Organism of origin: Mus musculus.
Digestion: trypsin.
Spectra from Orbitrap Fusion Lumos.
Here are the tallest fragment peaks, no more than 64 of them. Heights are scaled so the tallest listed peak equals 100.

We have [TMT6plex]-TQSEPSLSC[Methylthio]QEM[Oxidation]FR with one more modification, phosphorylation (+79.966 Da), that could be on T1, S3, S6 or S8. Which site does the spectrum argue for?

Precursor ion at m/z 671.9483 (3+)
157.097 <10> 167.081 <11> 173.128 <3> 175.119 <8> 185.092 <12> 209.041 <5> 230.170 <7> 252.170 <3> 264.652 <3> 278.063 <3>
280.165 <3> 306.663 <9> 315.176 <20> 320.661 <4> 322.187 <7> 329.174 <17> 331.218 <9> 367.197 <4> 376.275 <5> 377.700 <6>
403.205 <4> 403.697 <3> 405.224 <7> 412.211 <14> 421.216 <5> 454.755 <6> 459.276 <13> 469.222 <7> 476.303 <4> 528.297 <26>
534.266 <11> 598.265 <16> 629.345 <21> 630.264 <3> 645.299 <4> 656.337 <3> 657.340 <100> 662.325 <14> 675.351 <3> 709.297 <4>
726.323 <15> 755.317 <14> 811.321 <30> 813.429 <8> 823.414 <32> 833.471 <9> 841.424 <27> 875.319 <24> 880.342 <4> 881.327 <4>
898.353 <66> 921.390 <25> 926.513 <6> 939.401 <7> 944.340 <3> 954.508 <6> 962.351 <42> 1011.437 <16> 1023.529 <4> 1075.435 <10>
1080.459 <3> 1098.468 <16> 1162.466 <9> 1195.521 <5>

Answer: S3 ([TMT6plex]-TQS[Phospho]EPSLSC[Methylthio]QEM[Oxidation]FR). Putting the modification on S3 matches b1+ at 331.218 and b2+ at 459.276; putting it on T1 does not. Modification at S3 explains y10++ at 630.264, b4+ at 755.317 and y9+ at 1162.466; modification at S6 does not. The ion evidence from b4+ at 755.317, y7+ at 962.351 and y8+ at 1075.435 matches a modified S3 and not a modification on S8.

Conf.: 99%
Fragment ions:
157.10 → internal-PS-CO
167.08 → internal-PS-H2O
175.12 → y1+
185.09 → internal-PS
230.17 → cleaved tag
278.06 → internal-C[Methylthio]Q
322.19 → y2+
331.22 → b1+
405.22 → y3-CH4SO+
459.28 → b2+
469.22 → y3+
528.30 → b3-H3PO4+
534.27 → y4-CH4SO+
598.27 → y4+
630.26 → y10++
657.34 → b4-H3PO4+
662.33 → y5-CH4SO+
709.30 → y5-NH3+
726.32 → y5+
755.32 → b4+
811.32 → y6-CH4SO+
841.42 → b6-H3PO4+
875.32 → y6+
898.35 → y7-CH4SO+
921.39 → b6-H2O+
939.40 → b6+
944.34 → y7-H2O+
954.51 → b7-H3PO4+
962.35 → y7+
1011.44 → y8-CH4SO+
1075.44 → y8+
1098.47 → y9-CH4SO+
1162.47 → y9+
1195.52 → y10-CH4SO+